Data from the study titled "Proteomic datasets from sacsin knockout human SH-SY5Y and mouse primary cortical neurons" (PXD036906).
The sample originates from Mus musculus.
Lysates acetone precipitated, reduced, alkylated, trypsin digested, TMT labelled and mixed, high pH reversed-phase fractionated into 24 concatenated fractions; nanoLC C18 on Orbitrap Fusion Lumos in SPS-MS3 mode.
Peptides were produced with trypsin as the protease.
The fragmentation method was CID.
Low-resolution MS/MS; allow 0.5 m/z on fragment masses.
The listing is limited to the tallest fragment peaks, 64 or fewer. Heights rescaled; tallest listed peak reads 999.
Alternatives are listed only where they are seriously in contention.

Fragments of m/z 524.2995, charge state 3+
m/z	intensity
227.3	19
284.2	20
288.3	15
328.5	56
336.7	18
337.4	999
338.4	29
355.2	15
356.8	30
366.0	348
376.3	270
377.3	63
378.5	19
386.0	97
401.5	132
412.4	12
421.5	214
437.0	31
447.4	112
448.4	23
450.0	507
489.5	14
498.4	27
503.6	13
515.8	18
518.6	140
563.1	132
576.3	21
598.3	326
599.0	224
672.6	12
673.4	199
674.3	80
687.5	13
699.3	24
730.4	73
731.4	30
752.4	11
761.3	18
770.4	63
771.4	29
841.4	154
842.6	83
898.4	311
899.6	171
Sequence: [TMT6plex]-TEAPAAAGPEAK[TMT6plex] (99%)
PTMs: a TMT 6/10/11-plex tag on the N-terminus and a TMT 6/10/11-plex tag on K12
Molecular formula: C63[13C]8H117N15[15N]2O22
Error: -0.1 ppm
Bond coverage: 7 of 11
Protein: Brain acid soluble protein 1 (Basp1, Q91XV3)
Protein positions: 148-159
Protein's organism: Mus musculus
Neutral mass: 1569.877 Da
Identified fragments: 337.4 [y4++]; 366.0 [y5++]; 376.3 [y1+]; 377.3 [y1+ iso1]; 386.0 [b6++]; 401.5 [y6++]; 421.5 [b7++]; 437.0 [y7++]; 447.4 [y2+]; 448.4 [y2+ iso1]; 450.0 [b8++]; 498.4 [b9++]; 518.6 [precursor-H2O+++]; 563.1 [b10++]; 576.3 [y3+]; 598.3 [b11++]; 673.4 [y4+]; 674.3 [y4+ iso1]; 699.3 [b5+]; 730.4 [y5+]; 731.4 [y5+ iso1]; 770.4 [b6+]; 771.4 [b6+ iso1]; 841.4 [b7+]; 842.6 [b7+ iso1]; 898.4 [b8+]; 899.6 [b8+ iso1]